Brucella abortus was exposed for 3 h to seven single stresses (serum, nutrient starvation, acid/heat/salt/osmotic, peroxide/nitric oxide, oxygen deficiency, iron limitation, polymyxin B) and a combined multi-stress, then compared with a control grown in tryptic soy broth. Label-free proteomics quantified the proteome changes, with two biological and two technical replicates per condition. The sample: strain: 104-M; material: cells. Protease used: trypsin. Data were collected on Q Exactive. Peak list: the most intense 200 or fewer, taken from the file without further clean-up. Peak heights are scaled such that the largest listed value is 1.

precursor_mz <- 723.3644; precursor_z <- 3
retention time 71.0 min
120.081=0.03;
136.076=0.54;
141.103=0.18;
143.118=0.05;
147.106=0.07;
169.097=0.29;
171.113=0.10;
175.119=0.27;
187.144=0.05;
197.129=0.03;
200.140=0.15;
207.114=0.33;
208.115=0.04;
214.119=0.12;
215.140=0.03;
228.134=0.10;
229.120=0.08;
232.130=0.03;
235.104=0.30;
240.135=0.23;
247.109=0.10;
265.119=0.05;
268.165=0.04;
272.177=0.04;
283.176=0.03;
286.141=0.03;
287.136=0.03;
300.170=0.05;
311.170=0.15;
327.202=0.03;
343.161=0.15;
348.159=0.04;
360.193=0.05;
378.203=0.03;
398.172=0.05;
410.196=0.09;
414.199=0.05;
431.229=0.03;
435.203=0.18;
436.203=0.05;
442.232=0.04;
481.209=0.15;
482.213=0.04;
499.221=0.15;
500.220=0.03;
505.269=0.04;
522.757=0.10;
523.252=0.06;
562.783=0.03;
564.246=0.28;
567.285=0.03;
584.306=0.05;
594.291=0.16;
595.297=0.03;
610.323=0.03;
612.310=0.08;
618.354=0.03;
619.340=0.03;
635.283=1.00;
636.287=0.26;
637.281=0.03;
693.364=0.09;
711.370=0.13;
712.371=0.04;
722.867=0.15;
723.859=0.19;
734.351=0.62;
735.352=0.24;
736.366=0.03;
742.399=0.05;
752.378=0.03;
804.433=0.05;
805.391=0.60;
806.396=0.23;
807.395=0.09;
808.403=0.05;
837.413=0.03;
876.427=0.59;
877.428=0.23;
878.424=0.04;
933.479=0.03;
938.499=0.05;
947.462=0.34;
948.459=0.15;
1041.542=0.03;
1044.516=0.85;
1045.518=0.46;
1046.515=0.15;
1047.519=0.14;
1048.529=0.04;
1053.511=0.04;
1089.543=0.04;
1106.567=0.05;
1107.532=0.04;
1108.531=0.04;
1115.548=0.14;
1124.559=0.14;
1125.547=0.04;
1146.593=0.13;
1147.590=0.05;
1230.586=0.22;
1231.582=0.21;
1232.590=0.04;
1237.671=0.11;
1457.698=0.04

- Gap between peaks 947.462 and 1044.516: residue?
  The match is proline (P): gap 97.054, residue mass 97.053.

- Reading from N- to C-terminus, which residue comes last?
  That is arginine (R).

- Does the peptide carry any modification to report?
  Modifications to report: none.

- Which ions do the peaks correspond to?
  y1 175.119, y3 435.203, y4 564.246, y5 635.283, y6 734.351, y7 805.391, y8 876.427, y9 947.462, y10 1044.516, y10++ 522.757, y11 1115.548, y12 1230.586, y14 1457.698, b3 398.172, b4 499.221, b5 612.310, b6 711.370, b8 938.499, b10 1124.559, y2-NH3 287.136, b4-H2O 481.209, b5-H2O 594.291, b6-H2O 693.364, b10-H2O 1106.567, b10-NH3 1107.532, a2 207.114, a5 584.306, internal-AP-CO 141.103, internal-AV-CO 143.118, internal-AP 169.097, internal-AV 171.113, internal-TL-CO 187.144, internal-TL-H2O 197.129, internal-NI-CO 200.140, internal-VN 214.119, internal-TL 215.140, internal-NI 228.134, internal-ID 229.120, internal-APA 240.135, internal-YT-H2O 247.109, internal-YT 265.119, internal-APAA 311.170, internal-LVN 327.202, internal-NID 343.161, internal-YTL-H2O 360.193, internal-YTL 378.203, internal-NIDA 414.199, internal-VNID 442.232, immonium Y 136.076, a2 iso1 208.115, y3 iso1 436.203, b4-H2O iso1 482.213, b4 iso1 500.220, b5-H2O iso1 595.297, y5 iso1 636.287, b6 iso1 712.371, y6 iso1 735.352, y7 iso1 806.396, y7 iso2 807.395, y7 iso3 808.403, y8 iso1 877.428, y8 iso2 878.424, y9 iso1 948.459, y10 iso1 1045.518, y10 iso2 1046.515, y10 iso3 1047.519, b10-NH3 iso1 1108.531, y12 iso1 1231.582, y12 iso2 1232.590

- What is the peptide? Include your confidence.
  AYYTLVNIDAPAAAVAEMER
Estimated probability: 99%
Also possible: none close

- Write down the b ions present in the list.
  b3, b4, b5, b6, b8 and b10.

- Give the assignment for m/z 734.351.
  m/z 734.351 corresponds to y6, i.e. the last 6 residues (VAEMER), charge 1+.

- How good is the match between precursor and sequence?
  By calculation the m/z is 723.3613, which means an error of +4.3 ppm.

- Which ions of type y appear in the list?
  y1, y3, y4, y5, y6, y7, y8, y9, y10, y11, y12 and y14.